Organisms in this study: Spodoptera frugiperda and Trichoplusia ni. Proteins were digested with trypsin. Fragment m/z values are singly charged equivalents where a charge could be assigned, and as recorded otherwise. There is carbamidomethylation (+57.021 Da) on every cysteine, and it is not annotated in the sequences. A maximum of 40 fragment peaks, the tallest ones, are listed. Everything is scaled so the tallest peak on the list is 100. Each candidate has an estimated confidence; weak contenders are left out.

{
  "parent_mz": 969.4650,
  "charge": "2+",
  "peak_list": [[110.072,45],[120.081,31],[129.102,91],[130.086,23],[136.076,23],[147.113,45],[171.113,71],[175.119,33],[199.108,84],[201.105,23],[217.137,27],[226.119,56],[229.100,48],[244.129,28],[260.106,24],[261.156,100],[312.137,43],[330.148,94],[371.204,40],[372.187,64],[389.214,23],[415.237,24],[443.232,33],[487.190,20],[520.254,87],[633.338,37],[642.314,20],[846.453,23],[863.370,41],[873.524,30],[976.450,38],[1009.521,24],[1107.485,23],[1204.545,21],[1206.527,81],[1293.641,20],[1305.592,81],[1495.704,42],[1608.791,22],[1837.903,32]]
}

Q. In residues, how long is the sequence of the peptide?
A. 16 residues.

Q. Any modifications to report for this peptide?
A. Negative.

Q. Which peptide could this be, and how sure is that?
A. TPMISDFHYNVIMQNK [0.99]

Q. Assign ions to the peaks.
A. 110.072 imm(H), 120.081 imm(F), 129.102 y(1)-18, 130.086 y(1)-17, 136.076 imm(Y), 147.113 y(1), 171.113 a(2), 199.108 b(2), 201.105 internal PM-28, 229.100 internal PM, 244.129 y(2)-17, 260.106 internal MQ, 261.156 y(2), 312.137 b(3)-18, 330.148 b(3), 371.204 y(3)-18, 372.187 y(3)-17, 389.214 y(3), 415.237 a(4), 443.232 b(4), 487.190 internal SDFH, 520.254 y(4), 633.338 y(5), 846.453 y(7), 1009.521 y(8), 1206.527 b(10), 1293.641 y(10), 1305.592 b(11), 1495.704 y(12), 1608.791 y(13)

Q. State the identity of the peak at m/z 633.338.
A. Peak at m/z 633.338, assigned y(5): the last 5 residues (IMQNK), charge 1+.

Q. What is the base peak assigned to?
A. Assignment for m/z 261.156: y(2), i.e. the last 2 residues (NK), charge 1+.

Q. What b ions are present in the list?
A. b2, b3, b4, b10 and b11.

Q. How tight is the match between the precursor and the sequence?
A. Computed m/z 969.4660, giving -1.1 ppm error.